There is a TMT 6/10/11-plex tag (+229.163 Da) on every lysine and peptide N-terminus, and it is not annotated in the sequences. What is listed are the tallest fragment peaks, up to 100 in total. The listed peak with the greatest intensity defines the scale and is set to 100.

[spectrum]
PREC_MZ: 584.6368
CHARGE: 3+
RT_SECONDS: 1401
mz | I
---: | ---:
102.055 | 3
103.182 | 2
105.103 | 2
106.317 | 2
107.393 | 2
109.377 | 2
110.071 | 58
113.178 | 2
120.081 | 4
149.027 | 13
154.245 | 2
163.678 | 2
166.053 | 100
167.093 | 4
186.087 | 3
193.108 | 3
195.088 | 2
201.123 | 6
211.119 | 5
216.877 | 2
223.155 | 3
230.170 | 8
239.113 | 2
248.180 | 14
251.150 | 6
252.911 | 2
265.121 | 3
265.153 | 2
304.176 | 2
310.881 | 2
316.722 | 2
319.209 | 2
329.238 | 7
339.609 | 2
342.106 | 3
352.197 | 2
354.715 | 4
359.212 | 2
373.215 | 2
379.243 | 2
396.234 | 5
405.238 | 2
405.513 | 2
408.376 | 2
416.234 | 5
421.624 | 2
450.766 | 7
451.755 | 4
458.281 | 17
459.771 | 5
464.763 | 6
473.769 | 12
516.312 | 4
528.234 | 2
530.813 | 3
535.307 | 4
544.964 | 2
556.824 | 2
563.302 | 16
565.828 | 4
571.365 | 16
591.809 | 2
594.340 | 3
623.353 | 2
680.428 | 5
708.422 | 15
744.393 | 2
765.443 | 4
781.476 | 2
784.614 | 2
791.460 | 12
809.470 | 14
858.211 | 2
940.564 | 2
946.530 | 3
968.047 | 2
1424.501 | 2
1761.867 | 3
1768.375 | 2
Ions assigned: 102.055 imm. E; 110.071 imm. H; 166.053 y1; 186.087 int GQ; 201.123 y2-64; 211.119 int HT-28; 223.155 int LH-28; 230.170 cleaved tag; 239.113 int HT; 251.150 int LH; 265.121 y2; 329.238 b1; 352.197 int LHT; 354.715 b4(2+); 396.234 b5-18(2+); 405.238 b5(2+); 458.281 b2; 464.763 b6-18(2+); 473.769 b6(2+); 556.824 b8-18(2+); 563.302 parent-64(3+); 565.828 b8(2+); 571.365 b3; 594.340 b9(2+); 680.428 a4; 708.422 b4; 744.393 b12(2+); 781.476 a5; 791.460 b5-18; 809.470 b5; 946.530 b6
Top hit: VELHTHLAGQDGVM(ox)
Probability: 99%
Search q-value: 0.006 | Neutral mass: 1750.889 Da | Residues the ladder does not order: L7-A8, Q10-G12

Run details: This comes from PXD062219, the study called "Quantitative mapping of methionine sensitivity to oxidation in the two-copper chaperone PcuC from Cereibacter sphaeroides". The analysed material came from Cereibacter sphaeroides. Protein cleavage by trypsin. Acquisition instrument: Q Exactive.